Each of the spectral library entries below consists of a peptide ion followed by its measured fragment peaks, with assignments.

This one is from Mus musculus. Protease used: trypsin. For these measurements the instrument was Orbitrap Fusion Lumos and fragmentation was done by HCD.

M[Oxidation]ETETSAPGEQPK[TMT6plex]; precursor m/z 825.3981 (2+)
120.472 Th / 3
122.999 Th / 3
139.593 Th / 4
147.995 Th / 3
148.005 Th / 4
148.014 Th / 4
148.146 Th / 4
151.873 Th / 4
152.829 Th / 3
166.464 Th / 4
168.465 Th / 4
176.365 Th / 4
178.202 Th / 69
213.087 Th / 5 = b(2)-CH4SO
230.170 Th / 11 = intact tag
231.097 Th / 5 = internal-ET
249.090 Th / 7 = a(2)
259.075 Th / 5 = b(2)-H2O
262.467 Th / 5
277.085 Th / 20 = b(2)
284.124 Th / 5 = internal-PGE
314.135 Th / 8 = b(3)-CH4SO
332.929 Th / 4
352.584 Th / 4
360.122 Th / 8 = b(3)-H2O
372.540 Th / 5
375.713 Th / 4
376.276 Th / 5 = y(1)
378.133 Th / 12 = b(3)
412.183 Th / 7 = internal-PGEQ
452.695 Th / 5
462.840 Th / 5
473.328 Th / 78 = y(2)
507.177 Th / 6 = b(4)
575.171 Th / 6
584.361 Th / 5 = y(3)-NH3
597.123 Th / 5
601.386 Th / 7 = y(3)
730.429 Th / 7 = y(4)
787.451 Th / 10 = y(5)
846.637 Th / 5
884.504 Th / 100 = y(6)
955.544 Th / 17 = y(7)
1042.570 Th / 8 = y(8)
1143.625 Th / 9 = y(9)
1303.241 Th / 6
Confidence in the match: high, 99%

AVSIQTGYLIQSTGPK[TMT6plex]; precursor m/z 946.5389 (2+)
136.075 Th / 20 = imm. Y
143.118 Th / 20 = a(2)
171.113 Th / 24 = b(2)
173.128 Th / 30 = internal-SI-CO
178.201 Th / 17
201.123 Th / 12 = internal-SI
212.103 Th / 10 = internal-QT-H2O
213.087 Th / 7
221.092 Th / 4 = internal-GY
230.113 Th / 11 = internal-QT
230.170 Th / 36 = intact tag
240.134 Th / 39 = b(3)-H2O
242.150 Th / 11 = internal-IQ
258.145 Th / 35 = b(3)
269.124 Th / 4 = internal-QTG-H2O
282.181 Th / 4
287.135 Th / 5 = internal-QTG
311.171 Th / 8 = internal-SIQ-H2O
322.140 Th / 19 = internal-TGY
325.223 Th / 8
329.182 Th / 13 = internal-SIQ
334.176 Th / 10 = internal-GYL
341.182 Th / 5
353.218 Th / 14 = b(4)-H2O
376.276 Th / 21 = y(1)
393.178 Th / 4
403.722 Th / 5
404.192 Th / 4
405.177 Th / 10
412.219 Th / 6
422.203 Th / 4
432.188 Th / 6
433.172 Th / 11
435.223 Th / 9 = internal-TGYL
450.199 Th / 5 = internal-QTGY
451.230 Th / 7
469.241 Th / 6
473.328 Th / 85 = y(2)
512.340 Th / 4 = y(3)-H2O
518.261 Th / 5
530.350 Th / 91 = y(3)
545.272 Th / 7
546.256 Th / 7
548.307 Th / 4
563.282 Th / 7
613.387 Th / 6 = y(4)-H2O
631.398 Th / 63 = y(4)
632.304 Th / 6
682.407 Th / 5
700.419 Th / 8 = y(5)-H2O
718.429 Th / 100 = y(5)
732.411 Th / 4
802.410 Th / 5 = b(8)-H2O
828.477 Th / 22 = y(6)-H2O
829.462 Th / 41 = y(6)-NH3
846.488 Th / 82 = y(6)
924.535 Th / 5
959.572 Th / 75 = y(7)
1072.656 Th / 52 = y(8)
1235.719 Th / 16 = y(9)
1292.740 Th / 35 = y(10)
1393.788 Th / 29 = y(11)
1504.819 Th / 6 = y(12)-NH3
1521.847 Th / 13 = y(12)
Confidence in the match: high, 99%